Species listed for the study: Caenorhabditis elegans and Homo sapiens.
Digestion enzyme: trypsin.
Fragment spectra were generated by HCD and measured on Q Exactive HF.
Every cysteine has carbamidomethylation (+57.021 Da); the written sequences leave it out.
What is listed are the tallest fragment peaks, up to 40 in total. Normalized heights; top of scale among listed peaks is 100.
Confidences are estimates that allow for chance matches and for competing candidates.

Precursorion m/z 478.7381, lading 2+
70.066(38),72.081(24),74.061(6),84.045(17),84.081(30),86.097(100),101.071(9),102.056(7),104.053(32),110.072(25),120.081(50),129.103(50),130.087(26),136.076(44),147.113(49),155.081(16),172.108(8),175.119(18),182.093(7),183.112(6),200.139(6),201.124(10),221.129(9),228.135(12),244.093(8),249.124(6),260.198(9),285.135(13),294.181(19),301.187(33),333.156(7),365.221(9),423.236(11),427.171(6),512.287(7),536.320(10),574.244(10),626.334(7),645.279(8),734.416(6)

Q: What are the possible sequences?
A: QAMNFAFK (confidence 99%)

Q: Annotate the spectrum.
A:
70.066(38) none,72.081(24) none,74.061(6) none,84.045(17) Q-NH3 immonium,84.081(30) K-NH3 immonium,86.097(100) none,101.071(9) a(1),102.056(7) none,104.053(32) M immonium,110.072(25) none,120.081(50) F immonium,129.103(50) y(1)-H2O,130.087(26) y(1)-NH3,136.076(44) none,147.113(49) y(1),155.081(16) none,172.108(8) a(2),175.119(18) none,182.093(7) b(2)-H2O,183.112(6) none,200.139(6) none,201.124(10) none,221.129(9) none,228.135(12) none,244.093(8) none,249.124(6) none,260.198(9) none,285.135(13) none,294.181(19) y(2),301.187(33) none,333.156(7) int(NFA),365.221(9) y(3),423.236(11) none,427.171(6) b(4)-H2O,512.287(7) y(4),536.320(10) none,574.244(10) b(5)-H2O,626.334(7) y(5),645.279(8) b(6)-H2O,734.416(6) none